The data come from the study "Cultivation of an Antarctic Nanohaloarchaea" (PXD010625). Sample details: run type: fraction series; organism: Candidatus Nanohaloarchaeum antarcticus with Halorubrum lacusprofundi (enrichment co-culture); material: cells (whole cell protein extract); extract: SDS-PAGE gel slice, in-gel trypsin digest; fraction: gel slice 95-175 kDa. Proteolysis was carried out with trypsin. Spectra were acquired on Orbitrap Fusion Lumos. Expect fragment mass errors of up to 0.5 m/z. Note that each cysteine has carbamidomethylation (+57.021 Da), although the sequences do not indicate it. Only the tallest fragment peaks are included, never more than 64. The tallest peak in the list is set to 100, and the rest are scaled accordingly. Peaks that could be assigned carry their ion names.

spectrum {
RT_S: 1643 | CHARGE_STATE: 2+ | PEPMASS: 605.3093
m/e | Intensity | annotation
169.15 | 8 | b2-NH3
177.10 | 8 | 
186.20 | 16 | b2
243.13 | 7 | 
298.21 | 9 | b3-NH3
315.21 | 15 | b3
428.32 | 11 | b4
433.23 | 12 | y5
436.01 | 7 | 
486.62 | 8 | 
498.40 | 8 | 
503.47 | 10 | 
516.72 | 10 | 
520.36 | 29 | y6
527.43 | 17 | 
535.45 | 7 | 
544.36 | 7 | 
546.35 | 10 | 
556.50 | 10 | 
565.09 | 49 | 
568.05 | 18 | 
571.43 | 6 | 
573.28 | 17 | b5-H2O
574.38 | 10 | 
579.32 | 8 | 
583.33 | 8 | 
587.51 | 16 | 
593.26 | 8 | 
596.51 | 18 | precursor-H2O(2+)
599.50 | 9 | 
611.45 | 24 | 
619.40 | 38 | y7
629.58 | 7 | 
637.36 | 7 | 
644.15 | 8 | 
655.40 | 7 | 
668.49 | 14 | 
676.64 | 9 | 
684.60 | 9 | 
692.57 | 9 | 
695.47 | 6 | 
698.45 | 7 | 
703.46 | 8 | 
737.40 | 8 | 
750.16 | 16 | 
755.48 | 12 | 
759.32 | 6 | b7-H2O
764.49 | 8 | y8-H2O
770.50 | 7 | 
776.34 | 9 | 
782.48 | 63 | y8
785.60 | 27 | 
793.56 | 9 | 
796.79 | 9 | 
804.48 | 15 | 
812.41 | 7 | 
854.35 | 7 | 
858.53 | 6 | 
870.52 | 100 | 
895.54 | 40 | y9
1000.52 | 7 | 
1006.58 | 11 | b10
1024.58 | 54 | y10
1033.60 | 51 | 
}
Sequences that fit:
1. GQELYVSGTAGK (0.99)
Chemical formula: C52H84N14O19; Neutral mass: 1208.604 Da; Stretches of unproven order: G1-Q2, G8-A10, G11-K12